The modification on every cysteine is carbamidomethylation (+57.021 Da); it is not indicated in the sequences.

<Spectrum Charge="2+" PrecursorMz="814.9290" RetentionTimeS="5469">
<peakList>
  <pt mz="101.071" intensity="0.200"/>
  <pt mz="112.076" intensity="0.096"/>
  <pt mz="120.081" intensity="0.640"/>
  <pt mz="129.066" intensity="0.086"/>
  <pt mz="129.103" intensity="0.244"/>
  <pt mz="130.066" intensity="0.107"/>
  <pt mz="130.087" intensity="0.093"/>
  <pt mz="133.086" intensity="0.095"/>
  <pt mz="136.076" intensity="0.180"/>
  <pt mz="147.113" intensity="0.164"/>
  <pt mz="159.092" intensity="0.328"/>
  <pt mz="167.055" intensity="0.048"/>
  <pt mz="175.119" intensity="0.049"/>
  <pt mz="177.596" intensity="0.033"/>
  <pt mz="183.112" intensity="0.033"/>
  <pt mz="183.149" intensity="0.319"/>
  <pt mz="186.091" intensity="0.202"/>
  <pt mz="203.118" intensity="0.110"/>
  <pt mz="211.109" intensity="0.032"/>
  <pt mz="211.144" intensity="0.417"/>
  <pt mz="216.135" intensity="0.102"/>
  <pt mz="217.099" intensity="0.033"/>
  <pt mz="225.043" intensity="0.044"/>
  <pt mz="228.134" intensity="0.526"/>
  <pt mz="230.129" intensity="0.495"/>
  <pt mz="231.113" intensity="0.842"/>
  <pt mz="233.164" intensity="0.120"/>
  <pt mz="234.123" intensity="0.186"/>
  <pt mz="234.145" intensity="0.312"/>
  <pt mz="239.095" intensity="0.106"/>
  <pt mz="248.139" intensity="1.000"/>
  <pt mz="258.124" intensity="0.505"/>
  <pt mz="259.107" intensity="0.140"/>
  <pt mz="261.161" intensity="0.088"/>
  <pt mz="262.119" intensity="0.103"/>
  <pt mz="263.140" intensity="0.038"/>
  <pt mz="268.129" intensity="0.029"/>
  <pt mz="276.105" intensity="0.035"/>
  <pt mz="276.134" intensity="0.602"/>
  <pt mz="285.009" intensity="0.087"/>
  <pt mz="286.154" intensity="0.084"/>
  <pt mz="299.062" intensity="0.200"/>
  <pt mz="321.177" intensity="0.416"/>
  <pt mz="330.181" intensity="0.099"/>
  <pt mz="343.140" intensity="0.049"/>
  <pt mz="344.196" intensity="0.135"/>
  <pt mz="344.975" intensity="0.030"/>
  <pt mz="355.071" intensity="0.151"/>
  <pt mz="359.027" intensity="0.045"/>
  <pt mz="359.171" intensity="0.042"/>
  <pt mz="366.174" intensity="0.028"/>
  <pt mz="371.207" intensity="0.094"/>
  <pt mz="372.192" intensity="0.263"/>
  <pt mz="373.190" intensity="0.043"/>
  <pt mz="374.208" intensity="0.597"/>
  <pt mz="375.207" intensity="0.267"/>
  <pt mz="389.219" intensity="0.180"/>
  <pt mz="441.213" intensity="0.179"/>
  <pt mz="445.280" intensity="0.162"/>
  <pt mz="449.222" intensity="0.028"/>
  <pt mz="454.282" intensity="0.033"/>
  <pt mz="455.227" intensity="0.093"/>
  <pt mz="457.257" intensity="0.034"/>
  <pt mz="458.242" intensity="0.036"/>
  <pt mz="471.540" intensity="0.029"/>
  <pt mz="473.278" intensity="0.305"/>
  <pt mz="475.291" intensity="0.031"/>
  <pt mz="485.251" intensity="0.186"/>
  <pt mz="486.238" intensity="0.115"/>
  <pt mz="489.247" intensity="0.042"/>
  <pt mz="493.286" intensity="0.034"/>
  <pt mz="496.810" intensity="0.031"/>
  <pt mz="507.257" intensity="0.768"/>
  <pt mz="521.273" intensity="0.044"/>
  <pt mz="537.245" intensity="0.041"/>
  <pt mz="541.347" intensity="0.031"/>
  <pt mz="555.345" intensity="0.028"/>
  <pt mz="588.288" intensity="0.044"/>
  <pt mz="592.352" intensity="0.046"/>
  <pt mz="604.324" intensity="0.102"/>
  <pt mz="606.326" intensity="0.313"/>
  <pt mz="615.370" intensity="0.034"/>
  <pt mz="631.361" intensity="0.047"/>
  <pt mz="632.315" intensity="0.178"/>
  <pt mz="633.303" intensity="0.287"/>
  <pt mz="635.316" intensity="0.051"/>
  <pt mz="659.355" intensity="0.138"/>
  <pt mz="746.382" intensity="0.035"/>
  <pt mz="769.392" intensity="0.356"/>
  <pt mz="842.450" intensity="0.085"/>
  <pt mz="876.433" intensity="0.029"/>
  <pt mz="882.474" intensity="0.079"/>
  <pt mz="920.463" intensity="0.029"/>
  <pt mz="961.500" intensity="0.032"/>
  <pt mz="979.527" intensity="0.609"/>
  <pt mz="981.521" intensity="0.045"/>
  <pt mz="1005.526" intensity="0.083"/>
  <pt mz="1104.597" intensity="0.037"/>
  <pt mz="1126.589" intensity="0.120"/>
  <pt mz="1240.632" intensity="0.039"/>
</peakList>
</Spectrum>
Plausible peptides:
#1 QFINFPIYVWSSK 99%
Elemental formula: C81H113N17O19; Calculated monoisotopic mass: 1627.8399 Da; Backbone bonds with an ion: 11 of 12; From protein: Endoplasmin (HSP90B1, P14625); Residues: 273-285; Protein's organism: Homo sapiens; Measured neutral mass: 1627.843 Da
Annotation: a1 101.071, imm F 120.081, y1-18 129.103, y1-17 130.087, imm Y 136.076, y1 147.113, imm W 159.092, int. PI-28 183.149, int. PI 211.144, y2-18 216.135, int. IN 228.134, int. FI-28 233.164, int. NF-28 234.123, y2 234.145, a2 248.139, b2-18 258.124, b2-17 259.107, int. FI 261.161, int. NF 262.119, int. YV 263.140, b2 276.134, int. VW 286.154, y3 321.177, int. NFP 359.171, b3-18 371.207, b3-17 372.192, int. VWS 373.190, int. PIY 374.208, b3 389.219, int. YVW 449.222, int. PIYV 473.278, b4-18 485.251, b4-17 486.238, y4-18 489.247, y4 507.257, int. FPIY 521.273, y5 606.326, b5-18 632.315, b5-17 633.303, int. PIYVW 659.355, y6 769.392, b7-18 842.450, y7 882.474, y8 979.527, b8-18 1005.526, b9-18 1104.597, y9 1126.589, y10 1240.632

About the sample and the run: Material from Homo sapiens was analysed. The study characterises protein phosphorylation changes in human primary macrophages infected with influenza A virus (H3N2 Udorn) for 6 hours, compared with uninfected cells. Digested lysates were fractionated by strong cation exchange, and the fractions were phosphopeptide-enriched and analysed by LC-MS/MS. Sample details: material: primary macrophages; treatment: influenza A virus infection (H3N2 Udorn); time: 6 h; extract: phosphopeptide enrichment (iron affinity); method: Q Exactive positive DDA top10 HCD, 110 min gradient. Precursor fragmentation: HCD.